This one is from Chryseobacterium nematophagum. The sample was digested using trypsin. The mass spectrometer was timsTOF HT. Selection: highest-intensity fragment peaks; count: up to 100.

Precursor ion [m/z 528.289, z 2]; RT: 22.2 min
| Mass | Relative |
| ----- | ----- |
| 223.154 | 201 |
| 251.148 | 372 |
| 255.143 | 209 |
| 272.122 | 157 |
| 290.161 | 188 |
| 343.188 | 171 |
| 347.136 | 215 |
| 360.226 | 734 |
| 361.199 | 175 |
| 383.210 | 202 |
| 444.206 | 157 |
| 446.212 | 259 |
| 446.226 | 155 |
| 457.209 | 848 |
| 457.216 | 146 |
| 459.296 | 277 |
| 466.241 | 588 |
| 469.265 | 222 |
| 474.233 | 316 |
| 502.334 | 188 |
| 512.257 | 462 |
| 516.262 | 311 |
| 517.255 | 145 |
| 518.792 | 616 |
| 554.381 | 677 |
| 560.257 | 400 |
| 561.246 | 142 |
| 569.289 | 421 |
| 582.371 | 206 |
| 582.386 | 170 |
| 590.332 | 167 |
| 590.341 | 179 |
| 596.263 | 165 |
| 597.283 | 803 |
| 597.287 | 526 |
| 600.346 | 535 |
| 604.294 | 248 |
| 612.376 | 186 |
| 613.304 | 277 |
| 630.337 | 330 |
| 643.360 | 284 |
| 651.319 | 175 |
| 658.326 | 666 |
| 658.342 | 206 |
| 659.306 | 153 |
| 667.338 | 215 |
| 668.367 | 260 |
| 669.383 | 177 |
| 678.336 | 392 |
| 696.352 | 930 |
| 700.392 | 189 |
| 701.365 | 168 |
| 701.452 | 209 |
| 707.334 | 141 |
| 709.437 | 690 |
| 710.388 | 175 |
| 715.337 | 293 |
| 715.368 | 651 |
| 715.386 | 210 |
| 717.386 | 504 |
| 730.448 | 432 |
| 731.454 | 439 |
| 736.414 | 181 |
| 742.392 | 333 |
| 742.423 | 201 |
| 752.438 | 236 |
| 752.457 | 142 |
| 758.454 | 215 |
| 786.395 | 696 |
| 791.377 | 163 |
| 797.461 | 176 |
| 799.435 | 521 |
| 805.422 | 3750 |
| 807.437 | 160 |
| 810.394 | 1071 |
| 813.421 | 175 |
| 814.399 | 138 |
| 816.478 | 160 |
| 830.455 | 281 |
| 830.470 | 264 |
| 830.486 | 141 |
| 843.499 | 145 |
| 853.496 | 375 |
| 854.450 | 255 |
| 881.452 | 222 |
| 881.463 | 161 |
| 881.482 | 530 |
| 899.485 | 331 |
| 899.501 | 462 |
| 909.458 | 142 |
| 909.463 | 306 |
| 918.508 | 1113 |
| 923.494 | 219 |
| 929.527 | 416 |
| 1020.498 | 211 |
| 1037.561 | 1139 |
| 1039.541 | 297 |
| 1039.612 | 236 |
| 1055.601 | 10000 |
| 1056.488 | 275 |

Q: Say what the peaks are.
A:
805.42  y7
918.51  y8
810.39  b7
696.35  b6
597.28  b5
360.23  y3
466.24  b4
569.29  a5
678.34  b6-H2O
251.15  b2
909.46  b8
459.30  y4
223.15  a2
701.37  y6-NH3
590.33  y5
881.46  a8
446.23  b8-H2O^2

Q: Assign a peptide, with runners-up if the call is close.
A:
* HISQMVNVK (99%)

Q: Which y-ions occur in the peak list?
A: y3, y4, y5, y7 and y8.

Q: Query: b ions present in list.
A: b2, b4, b5, b6, b7 and b8.

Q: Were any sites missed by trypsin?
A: Zero.

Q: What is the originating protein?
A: Phosphoribosylformylglycinamidine synthase (D1632_12975, A0A3M7L7D6), residues 1108 to 1116 (not unique: other genes encoding it, 1).